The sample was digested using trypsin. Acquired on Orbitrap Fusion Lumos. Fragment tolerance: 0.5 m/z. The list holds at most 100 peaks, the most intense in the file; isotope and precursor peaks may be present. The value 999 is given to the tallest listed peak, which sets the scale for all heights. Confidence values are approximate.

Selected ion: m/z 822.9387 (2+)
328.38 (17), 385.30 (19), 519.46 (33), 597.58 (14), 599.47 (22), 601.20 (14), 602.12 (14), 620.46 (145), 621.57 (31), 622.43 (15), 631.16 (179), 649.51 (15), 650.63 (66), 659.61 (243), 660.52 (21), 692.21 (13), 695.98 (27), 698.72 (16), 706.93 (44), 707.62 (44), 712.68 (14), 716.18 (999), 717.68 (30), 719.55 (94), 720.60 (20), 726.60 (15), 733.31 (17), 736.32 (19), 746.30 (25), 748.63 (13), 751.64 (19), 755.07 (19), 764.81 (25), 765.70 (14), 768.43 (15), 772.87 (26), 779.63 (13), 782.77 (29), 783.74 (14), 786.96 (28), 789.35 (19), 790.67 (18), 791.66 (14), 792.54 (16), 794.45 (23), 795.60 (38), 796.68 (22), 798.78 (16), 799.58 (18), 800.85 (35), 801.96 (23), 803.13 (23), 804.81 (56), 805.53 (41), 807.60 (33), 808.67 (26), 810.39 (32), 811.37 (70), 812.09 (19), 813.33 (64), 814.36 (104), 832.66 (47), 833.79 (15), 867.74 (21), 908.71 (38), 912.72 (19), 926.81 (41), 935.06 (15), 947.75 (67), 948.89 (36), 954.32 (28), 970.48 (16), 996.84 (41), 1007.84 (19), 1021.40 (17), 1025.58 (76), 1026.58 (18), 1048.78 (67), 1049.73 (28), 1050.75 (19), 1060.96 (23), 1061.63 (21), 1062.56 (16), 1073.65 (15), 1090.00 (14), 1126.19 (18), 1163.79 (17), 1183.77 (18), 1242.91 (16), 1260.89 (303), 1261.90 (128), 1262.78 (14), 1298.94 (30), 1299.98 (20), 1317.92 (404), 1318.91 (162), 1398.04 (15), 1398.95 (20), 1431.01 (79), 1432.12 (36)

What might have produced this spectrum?
TLLGPDTDIVTGDVTK
Est. probability: 0.99
Close rivals: none in contention

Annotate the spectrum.
716.18 -> y14 2+, 1317.92 -> y13, 1260.89 -> y12, 659.61 -> y13 2+, 631.16 -> y12 2+, 1318.91 -> y13 isotope, 620.46 -> y6, 1261.90 -> y12 isotope, 814.36 -> parent-H2O 2+, 719.55 -> y7, 1431.01 -> y14, 1025.58 -> b10, 1048.78 -> y10, 947.75 -> y9, 832.66 -> y8, 926.81 -> b9, 908.71 -> b9-H2O, 795.60 -> b8-H2O, 948.89 -> y9 isotope, 1432.12 -> y14 isotope, 519.46 -> y5, 621.57 -> y6 isotope, 1298.94 -> b13, 1049.73 -> y10 isotope, 772.87 -> y15 2+, 796.68 -> b8-H2O isotope, 720.60 -> y7 isotope, 1026.58 -> b10 isotope, 833.79 -> y8 isotope

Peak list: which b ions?
b9, b10 and b13.

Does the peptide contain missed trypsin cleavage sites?
None were missed.

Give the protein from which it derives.
NAD(P)-binding domain-containing protein (SELMODRAFT_175261, D8RXV5), residues 146 to 161; number of other genes with the same peptide: 1.